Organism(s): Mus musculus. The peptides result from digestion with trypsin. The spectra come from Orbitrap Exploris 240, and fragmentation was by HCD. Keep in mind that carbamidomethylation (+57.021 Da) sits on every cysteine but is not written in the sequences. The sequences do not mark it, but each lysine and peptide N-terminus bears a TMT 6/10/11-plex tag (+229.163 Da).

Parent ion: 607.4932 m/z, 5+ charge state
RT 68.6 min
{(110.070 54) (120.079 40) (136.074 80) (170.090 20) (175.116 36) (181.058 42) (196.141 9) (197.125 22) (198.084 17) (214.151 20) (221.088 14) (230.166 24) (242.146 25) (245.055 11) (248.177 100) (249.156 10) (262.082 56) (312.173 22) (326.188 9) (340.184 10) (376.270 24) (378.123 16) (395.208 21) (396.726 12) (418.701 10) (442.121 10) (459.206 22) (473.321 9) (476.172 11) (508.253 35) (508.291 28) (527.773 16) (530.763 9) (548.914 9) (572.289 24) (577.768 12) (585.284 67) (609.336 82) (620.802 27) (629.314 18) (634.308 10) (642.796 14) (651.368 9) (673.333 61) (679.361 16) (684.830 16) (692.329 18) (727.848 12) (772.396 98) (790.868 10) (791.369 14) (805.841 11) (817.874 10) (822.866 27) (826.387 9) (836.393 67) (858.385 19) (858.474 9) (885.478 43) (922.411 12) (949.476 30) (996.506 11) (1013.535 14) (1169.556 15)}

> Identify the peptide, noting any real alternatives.
NM[Oxidation]VDPSQHIFDDAQLQIYTLM[Oxidation]HR [very strong]

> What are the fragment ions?
110.070 (H immonium) | 120.079 (F immonium) | 136.074 (Y immonium) | 175.116 (y(1)) | 230.166 (whole tag) | 312.173 (y(2)) | 378.123 (internal FDD) | 395.208 (y(3)-CH4SO) | 418.701 (y(6)++) | 459.206 (y(3)) | 508.291 (y(4)-CH4SO) | 530.763 (y(8)-NH3++) | 572.289 (y(4)) | 577.768 (b(8)++) | 609.336 (y(5)-CH4SO) | 634.308 (b(9)++) | 673.333 (y(5)) | 772.396 (y(6)-CH4SO) | 822.866 (b(12)++) | 836.393 (y(6)) | 858.385 (b(13)++) | 885.478 (y(7)-CH4SO) | 922.411 (b(14)++) | 949.476 (y(7)) | 1013.535 (y(8)-CH4SO)

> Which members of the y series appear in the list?
y1, y2, y3, y4, y5, y6 and y7.

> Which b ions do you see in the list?
b8, b9, b12, b13 and b14.

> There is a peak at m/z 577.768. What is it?
For m/z 577.768, the assignment is b(8)++: the first 8 residues (NMVDPSQH), charge 2+.